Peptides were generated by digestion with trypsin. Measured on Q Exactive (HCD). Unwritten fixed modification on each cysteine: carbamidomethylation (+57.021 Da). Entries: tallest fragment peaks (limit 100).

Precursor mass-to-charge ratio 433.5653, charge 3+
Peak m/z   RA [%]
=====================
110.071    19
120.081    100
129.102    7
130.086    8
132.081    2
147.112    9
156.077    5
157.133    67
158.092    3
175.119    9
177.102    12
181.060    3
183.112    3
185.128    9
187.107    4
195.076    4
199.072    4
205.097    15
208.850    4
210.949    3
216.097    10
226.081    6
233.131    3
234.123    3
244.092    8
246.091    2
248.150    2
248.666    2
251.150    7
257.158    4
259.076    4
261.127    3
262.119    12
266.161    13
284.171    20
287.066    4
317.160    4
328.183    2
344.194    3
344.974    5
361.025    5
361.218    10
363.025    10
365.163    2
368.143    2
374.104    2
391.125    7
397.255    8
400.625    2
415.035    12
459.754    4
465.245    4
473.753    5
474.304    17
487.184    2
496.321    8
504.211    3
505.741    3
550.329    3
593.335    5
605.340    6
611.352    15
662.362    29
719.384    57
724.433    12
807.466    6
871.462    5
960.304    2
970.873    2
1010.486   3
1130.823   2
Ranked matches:
1. ALNEM(ox)LDVLHK (confidence 99%)
Molecular formula: C56H95N15O18S
Monoisotopic mass: 1297.6700 Da
Precursor error: +3.1 ppm
Intensity explained: 35%
Fragment ions:
| m/z | ion |
|---|---|
| 157.133 | a2 |
| 284.171 | y2 |
| 110.071 | immonium H |
| 611.352 | y5 |
| 266.161 | y2-H2O |
| 724.433 | y6 |
| 147.112 | y1 |
| 185.128 | b2 |
| 397.255 | y3 |
| 130.086 | y1-NH3 |
| 496.321 | y4 |
| 129.102 | y1-H2O |
| 391.125 | internal NEM(ox) |
| 807.466 | y7-CH4SO |
| 593.335 | y5-H2O |
| 871.462 | y7 |
| 465.245 | internal DVLH |
| 504.211 | internal LNEM(ox) |
| 328.183 | internal LDV |
| 248.666 | y4++ |